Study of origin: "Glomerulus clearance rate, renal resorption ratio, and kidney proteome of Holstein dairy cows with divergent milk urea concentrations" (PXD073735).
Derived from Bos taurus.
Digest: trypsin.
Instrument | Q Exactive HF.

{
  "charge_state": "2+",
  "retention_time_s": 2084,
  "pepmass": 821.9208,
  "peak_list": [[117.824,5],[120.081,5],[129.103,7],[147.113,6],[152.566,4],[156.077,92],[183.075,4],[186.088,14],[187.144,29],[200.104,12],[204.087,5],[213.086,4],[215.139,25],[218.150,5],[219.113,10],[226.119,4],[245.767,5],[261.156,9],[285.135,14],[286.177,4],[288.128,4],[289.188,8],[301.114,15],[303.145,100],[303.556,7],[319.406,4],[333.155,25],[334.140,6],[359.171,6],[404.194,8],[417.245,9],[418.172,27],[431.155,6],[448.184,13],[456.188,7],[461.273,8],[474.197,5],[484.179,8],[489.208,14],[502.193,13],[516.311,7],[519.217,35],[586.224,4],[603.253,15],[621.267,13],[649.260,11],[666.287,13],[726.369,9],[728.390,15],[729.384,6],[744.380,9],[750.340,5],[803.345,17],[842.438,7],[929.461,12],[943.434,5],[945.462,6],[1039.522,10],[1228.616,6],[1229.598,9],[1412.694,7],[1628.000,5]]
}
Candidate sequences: no confident match